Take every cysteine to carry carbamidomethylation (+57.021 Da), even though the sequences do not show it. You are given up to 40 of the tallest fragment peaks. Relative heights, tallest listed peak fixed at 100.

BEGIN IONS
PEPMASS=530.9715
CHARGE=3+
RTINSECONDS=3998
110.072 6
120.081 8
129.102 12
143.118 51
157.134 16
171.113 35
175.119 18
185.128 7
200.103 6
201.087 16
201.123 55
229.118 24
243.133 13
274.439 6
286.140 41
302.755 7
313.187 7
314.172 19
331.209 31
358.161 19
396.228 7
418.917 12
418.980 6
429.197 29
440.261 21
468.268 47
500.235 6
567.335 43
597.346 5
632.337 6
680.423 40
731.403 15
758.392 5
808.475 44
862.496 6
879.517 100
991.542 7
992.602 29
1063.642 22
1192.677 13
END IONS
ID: VADIEAIAQLVHGVR
How sure: near certain
Alternatives: none close
PTMs: none
Elemental formula: C70H119N21O21
Theoretical neutral mass: 1589.8889 Da
Mass error: +2.3 ppm
Matched intensity: 89%
Bond coverage: 12 of 14
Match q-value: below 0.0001
Measured neutral mass: 1589.893 Da
Order not shown by the fragments: V1-A2, G13-V14
Labelled peaks: {"y1": 175.119, "y3": 331.209, "y4": 468.268, "y5": 567.335, "y6": 680.423, "y7": 808.475, "y8": 879.517, "y8²⁺": 440.261, "y9": 992.602, "y10": 1063.642, "y11": 1192.677, "b2": 171.113, "b3": 286.140, "y7-NH3²⁺": 396.228, "y8-NH3": 862.496, "a2": 143.118, "int. AI-CO": 157.134, "int. AI": 185.128, "int. AQ": 200.103, "int. EA": 201.087, "int. DI-CO": 201.123, "int. DI": 229.118, "int. IE": 243.133, "int. IAQ": 313.187, "int. IEA": 314.172, "int. DIE": 358.161, "int. ADIE": 429.197, "immonium H": 110.072}

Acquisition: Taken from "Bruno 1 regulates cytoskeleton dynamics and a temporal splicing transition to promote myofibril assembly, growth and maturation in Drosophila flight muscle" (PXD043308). This one is from Drosophila melanogaster. Sample conditions: material: flight muscle. Cleaved with trypsin. Instrument: Q Exactive HF; fragmentation: HCD.